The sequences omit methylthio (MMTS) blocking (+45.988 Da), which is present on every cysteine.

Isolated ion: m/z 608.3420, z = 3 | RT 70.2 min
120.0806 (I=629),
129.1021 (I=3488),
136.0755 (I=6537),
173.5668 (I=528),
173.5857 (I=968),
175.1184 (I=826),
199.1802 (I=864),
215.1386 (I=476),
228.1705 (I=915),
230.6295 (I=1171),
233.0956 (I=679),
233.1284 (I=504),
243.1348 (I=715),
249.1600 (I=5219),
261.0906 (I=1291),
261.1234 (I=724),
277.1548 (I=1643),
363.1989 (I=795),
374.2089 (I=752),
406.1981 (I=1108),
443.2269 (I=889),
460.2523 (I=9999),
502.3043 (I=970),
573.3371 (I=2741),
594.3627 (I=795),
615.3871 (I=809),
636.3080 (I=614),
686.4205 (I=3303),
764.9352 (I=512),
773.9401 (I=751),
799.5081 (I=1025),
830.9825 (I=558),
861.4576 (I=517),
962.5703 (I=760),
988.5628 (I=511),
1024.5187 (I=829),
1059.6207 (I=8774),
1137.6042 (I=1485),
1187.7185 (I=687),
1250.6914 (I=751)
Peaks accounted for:
175.1184,y1
363.1989,y3
460.2523,y4
230.6295,y4++
573.3371,y5
686.4205,y6
799.5081,y7
962.5703,y8
1059.6207,y9
1187.7185,y10
594.3627,y10++
773.9401,y13++
277.1548,b2
406.1981,b3
636.3080,b5
861.4576,b7
1024.5187,b8
1137.6042,b9
1250.6914,b10
443.2269,y4-NH3
764.9352,y13-H2O++
249.1600,a2
215.1386,internal-LE-CO
228.1705,internal-VK
233.0956,internal-EM-CO
233.1284,internal-PY-CO
243.1348,internal-LE
261.0906,internal-EM
261.1234,internal-PY
374.2089,internal-PYI
502.3043,internal-KPYI
136.0755,imm. Y
Possible identities: {"YLEMVKPYILLPSTR": "99%"}
Mods: none | Molecular formula: C86H139N19O22S | Theoretical neutral mass: 1822.0063 Da | Error: -1.2 ppm | Cleavages seen: 11 of 14 | Protein: Secretoglobin, family 2A, member 2 (Scgb2a2, J3KMP9)

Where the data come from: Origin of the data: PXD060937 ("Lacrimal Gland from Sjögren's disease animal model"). Source organism: Mus musculus. Sample details: material: lacrimal gland; strain: BALB/c; health: healthy control; time: 38 weeks of age; extract: urea lysate, S-Trap tryptic digest. Protein digestion was performed with trypsin. Which instrument and fragmentation? Orbitrap Fusion ETD and HCD.